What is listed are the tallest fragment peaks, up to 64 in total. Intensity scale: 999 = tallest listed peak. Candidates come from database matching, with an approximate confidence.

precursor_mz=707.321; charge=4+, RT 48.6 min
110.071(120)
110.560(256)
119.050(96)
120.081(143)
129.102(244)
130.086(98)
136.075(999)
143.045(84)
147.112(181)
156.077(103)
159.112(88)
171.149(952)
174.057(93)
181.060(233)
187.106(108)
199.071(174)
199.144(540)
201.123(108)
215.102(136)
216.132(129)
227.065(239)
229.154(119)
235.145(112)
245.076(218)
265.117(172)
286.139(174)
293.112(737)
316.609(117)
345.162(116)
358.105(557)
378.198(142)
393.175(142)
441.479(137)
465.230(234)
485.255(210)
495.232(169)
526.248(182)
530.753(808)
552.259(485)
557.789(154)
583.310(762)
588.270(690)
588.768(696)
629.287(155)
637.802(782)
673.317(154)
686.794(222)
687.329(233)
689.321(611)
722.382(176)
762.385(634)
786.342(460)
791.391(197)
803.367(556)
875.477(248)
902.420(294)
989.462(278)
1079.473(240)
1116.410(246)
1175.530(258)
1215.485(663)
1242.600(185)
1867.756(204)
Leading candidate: EDMSSLM[+15.9949]HTIYEVVDASVNHSSGSSK 85%
Modifications: oxidation on M7
Elemental formula: C116H184N32O46S2
Monoisotopic mass: 2825.2484 Da
Share of listed intensity explained: 68%
Source protein: Protein naked cuticle homolog 2 (NKD2, Q969F2)
Taxon: Homo sapiens
Residues the ladder does not order: E1-D2, M3-E12, G23-S25
Matched peaks:
| m/z | ion |
|---|---|
| 147.11 | y1 |
| 378.20 | y4 |
| 465.23 | y5 |
| 552.26 | y6 |
| 689.32 | y7 |
| 345.16 | y7^2 |
| 803.37 | y8 |
| 902.42 | y9 |
| 989.46 | y10 |
| 495.23 | y10^2 |
| 530.75 | y11^2 |
| 1175.53 | y12 |
| 588.27 | y12^2 |
| 637.80 | y13^2 |
| 687.33 | y14^2 |
| 245.08 | b2 |
| 129.10 | y1-H2O |
| 130.09 | y1-NH3 |
| 216.13 | y2-H2O |
| 786.34 | y8-NH3 |
| 393.18 | y8-H2O^2 |
| 629.29 | y13-NH3^2 |
| 227.07 | b2-H2O |
| 358.11 | b3-H2O |
| 159.11 | SV-CO internal |
| 171.15 | VV-CO internal |
| 187.11 | SV internal |
| 199.14 | VV internal |
| 201.12 | SL internal |
| 215.10 | VD internal |
| 265.12 | YE-CO internal |
| 286.14 | VDA internal |
| 293.11 | YE internal |
| 110.07 | imm(H) |
| 136.08 | imm(Y) |
| 588.77 | y12^2 M+1 |

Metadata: The sample was obtained from Homo sapiens. For digestion, trypsin was used. Fragmented by HCD.